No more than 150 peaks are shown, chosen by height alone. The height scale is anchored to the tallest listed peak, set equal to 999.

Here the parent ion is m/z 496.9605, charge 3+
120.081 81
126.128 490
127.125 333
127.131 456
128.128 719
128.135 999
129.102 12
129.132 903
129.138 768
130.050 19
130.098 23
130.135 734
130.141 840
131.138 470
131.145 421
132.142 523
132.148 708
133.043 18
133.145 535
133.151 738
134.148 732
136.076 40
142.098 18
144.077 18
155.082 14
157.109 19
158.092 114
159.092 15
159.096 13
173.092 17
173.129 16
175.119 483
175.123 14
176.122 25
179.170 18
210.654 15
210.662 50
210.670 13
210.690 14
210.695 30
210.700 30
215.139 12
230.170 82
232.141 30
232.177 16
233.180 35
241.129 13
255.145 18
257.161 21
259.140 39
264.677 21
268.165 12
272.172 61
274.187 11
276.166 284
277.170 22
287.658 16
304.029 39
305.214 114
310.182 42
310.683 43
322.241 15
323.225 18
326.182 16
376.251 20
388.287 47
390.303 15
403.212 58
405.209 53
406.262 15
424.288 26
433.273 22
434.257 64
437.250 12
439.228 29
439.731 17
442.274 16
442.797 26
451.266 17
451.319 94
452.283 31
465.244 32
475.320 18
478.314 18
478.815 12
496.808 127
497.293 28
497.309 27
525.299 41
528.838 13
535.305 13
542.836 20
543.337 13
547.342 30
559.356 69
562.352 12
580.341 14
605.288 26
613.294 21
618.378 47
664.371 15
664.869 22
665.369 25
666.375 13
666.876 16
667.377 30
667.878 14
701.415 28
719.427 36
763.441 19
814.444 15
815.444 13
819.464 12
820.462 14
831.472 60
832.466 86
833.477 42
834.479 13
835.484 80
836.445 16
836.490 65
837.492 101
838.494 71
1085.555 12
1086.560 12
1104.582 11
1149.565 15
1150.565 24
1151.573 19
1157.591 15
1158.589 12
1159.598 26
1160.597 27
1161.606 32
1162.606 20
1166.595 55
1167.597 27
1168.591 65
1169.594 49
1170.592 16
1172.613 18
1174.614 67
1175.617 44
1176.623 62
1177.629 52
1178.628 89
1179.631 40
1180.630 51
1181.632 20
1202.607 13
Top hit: (tmtpro)-FK(tmtpro)AEETR
Assignment confidence: very strong, 99%
Molecular formula: C54[13C]14H111N13[15N]4O19 | Calculated mass: 1487.8593 Da | Error: +0.2 ppm | Share of listed intensity explained: 77% | Bonds covered: 6 of 6 | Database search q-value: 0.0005 | Measured neutral mass: 1487.860 Da | Order not fixed by the main ion series: none
Identified fragments:
| m/z | ion |
|---|---|
| 120.081 | immonium F |
| 126.128 | reporter |
| 127.125 | reporter |
| 127.131 | reporter |
| 128.128 | reporter |
| 128.135 | reporter |
| 129.132 | reporter |
| 129.138 | reporter |
| 130.135 | reporter |
| 130.141 | reporter |
| 131.138 | reporter |
| 131.145 | reporter |
| 132.142 | reporter |
| 132.148 | reporter |
| 133.145 | reporter |
| 133.151 | reporter |
| 134.148 | reporter |
| 157.109 | y1-H2O |
| 158.092 | y1-NH3 |
| 159.096 | y1-NH3 isotope |
| 175.119 | y1 |
| 176.122 | y1 isotope |
| 259.140 | y2-NH3 |
| 276.166 | y2 |
| 277.170 | y2 isotope |
| 305.214 | cleaved tag |
| 405.209 | y3 |
| 424.288 | a1 |
| 442.797 | b2++ |
| 452.283 | b1 |
| 478.314 | b3++ |
| 478.815 | b3++ isotope |
| 542.836 | b4++ |
| 543.337 | b4++ isotope |
| 605.288 | y5 |

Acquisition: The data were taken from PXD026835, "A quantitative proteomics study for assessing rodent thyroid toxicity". organism=Rattus norvegicus. Sample details: strain: Wistar (RjHan:WI), male; material: liver; fraction: 2. Proteolysis: trypsin. Instrument: Q Exactive HF (fragmentation by HCD).